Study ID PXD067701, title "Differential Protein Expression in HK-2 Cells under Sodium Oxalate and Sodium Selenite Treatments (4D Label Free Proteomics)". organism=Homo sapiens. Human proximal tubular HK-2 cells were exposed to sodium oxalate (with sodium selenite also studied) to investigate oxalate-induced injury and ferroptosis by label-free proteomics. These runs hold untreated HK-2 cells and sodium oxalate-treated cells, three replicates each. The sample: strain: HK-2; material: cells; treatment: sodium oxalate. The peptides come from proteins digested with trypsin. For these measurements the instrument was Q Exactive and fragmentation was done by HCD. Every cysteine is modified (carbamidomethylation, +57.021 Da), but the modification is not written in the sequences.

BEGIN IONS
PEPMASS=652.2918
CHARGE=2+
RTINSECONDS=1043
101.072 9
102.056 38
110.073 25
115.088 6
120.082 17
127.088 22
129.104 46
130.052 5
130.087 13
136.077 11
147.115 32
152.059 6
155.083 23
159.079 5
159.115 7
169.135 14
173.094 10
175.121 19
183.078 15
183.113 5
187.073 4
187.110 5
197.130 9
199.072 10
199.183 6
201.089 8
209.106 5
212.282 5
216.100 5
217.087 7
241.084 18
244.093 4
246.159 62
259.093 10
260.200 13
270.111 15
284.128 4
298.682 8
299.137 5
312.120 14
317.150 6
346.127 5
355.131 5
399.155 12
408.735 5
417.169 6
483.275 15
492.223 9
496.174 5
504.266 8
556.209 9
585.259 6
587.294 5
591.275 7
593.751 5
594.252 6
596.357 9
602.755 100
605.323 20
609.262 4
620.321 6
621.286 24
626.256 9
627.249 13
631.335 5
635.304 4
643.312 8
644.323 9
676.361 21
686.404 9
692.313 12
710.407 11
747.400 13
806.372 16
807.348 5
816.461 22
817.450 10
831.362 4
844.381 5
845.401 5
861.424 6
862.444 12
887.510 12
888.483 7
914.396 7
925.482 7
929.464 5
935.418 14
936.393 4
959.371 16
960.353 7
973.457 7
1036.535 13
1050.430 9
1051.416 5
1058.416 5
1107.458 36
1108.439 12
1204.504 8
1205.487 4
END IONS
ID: VPGDENAEMDAR [almost certain]
Elemental formula: C51H82N16O22S
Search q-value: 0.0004
Protein's organism: Homo sapiens
Termini: one end was not made by the enzyme
Annotated peaks: 175.121: y1; 246.159: y2; 492.223: y4; 692.313: y6; 1050.430: y9; 1107.458: y10; 1204.504: y11; 602.755: y11 2+; 197.130: b2; 1058.416: b10; 593.751: y11-H2O 2+; 594.252: b6-H2O; 169.135: a2; 270.111: internal PGD; 399.155: internal PGDE; 102.056: imm(E)